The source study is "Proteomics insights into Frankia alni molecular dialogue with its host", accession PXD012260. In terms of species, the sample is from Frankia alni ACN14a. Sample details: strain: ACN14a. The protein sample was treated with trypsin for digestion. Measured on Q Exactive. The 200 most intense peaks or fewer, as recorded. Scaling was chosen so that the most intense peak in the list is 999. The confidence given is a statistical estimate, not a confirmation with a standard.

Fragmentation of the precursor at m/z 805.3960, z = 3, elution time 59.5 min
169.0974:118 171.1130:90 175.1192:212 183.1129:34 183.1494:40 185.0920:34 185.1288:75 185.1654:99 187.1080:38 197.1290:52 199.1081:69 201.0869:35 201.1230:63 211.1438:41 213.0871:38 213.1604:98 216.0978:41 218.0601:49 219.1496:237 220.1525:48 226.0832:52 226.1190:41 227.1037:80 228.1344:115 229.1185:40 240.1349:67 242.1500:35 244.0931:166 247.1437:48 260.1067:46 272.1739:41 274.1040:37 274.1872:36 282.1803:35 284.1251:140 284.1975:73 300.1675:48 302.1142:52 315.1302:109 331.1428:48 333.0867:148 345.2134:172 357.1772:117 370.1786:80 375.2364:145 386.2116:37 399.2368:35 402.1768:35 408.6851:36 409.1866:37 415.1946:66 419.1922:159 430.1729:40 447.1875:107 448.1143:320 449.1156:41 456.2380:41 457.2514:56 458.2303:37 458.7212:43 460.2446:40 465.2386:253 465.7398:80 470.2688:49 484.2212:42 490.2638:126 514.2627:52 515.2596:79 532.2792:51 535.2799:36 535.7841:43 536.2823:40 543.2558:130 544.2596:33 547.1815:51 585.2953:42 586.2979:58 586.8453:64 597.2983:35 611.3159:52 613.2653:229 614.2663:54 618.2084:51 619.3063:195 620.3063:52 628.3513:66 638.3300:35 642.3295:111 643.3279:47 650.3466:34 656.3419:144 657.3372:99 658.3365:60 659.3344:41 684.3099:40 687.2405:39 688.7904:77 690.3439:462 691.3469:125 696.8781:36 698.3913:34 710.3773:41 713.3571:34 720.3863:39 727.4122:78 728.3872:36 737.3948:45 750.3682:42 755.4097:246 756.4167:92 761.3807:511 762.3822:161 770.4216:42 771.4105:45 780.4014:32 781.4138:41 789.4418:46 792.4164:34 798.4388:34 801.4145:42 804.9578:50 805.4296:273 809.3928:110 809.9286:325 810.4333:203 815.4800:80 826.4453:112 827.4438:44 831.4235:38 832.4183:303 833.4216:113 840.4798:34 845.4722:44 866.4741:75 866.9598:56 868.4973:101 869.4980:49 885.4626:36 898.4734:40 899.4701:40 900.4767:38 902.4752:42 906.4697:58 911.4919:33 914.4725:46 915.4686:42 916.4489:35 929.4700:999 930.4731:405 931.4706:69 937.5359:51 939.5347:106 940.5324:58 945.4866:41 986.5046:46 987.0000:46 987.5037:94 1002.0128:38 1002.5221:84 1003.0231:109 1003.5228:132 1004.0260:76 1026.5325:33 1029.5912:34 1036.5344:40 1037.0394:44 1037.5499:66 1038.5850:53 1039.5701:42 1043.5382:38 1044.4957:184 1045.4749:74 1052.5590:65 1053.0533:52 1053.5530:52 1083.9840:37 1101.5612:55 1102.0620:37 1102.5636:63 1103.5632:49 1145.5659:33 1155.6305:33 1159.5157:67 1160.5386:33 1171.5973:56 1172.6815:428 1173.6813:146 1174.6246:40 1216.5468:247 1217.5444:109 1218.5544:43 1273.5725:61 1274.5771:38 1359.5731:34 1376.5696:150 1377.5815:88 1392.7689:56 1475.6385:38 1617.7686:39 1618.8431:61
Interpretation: LGADWIVIAVC[Carbamidomethyl]GDDPAAAEDTVR
Assignment confidence: secure, 99%
Alternatives: none close
PTMs: carbamidomethylation on C11
Chemical formula: C104H164N28O36S
Monoisotopic mass: 2413.1584 Da
Mass error: +3.2 ppm
Bonds covered: 21 of 22
Neutral mass: 2413.166 Da
Order not shown by the fragments: L1-G2
Interpreted peaks: 169.0974 int PA, 171.1130 b2, 175.1192 y1, 183.1129 int TV-H2O, 185.0920 int DP-CO, 185.1288 int IA, 185.1654 int IV-CO, 201.0869 int AE, 201.1230 int TV, 213.0871 int DP, 213.1604 int IV, 218.0601 int C[Carbamidomethyl]G, 240.1349 int PAA, 242.1500 b3, 244.0931 int GAD, 260.1067 int VC[Carbamidomethyl], 274.1872 y2, 284.1251 int DPA, 284.1975 int VIA, 302.1142 int DW, 331.1428 int AVC[Carbamidomethyl], 333.0867 int C[Carbamidomethyl]GD, 357.1772 b4, 375.2364 y3, 399.2368 int WIV, 430.1729 int GADW, 448.1143 int C[Carbamidomethyl]GDD, 449.1156 int C[Carbamidomethyl]GDD 13C, 456.2380 y9-H2O++, 465.2386 y9++, 465.7398 y9++ 13C, 490.2638 y4, 514.2627 int DWIV, 515.2596 a5, 543.2558 b5, 544.2596 b5 13C, 619.3063 y5, 620.3063 y5 13C, 638.3300 b6-H2O, 656.3419 b6, 688.7904 y13++, 690.3439 y6, 691.3469 y6 13C, 727.4122 a7, 737.3948 b7-H2O, 755.4097 b7, 756.4167 b7 13C, 761.3807 y7, 762.3822 y7 13C, 832.4183 y8, 833.4216 y8 13C, 868.4973 b8, 869.4980 b8 13C, 929.4700 y9, 930.4731 y9 13C, 931.4706 y9 13C2, 939.5347 b9, 940.5324 b9 13C, 1044.4957 y10, 1159.5157 y11, 1216.5468 y12, 1217.5444 y12 13C, 1218.5544 y12 13C2, 1376.5696 y13, 1377.5815 y13 13C, 1475.6385 y14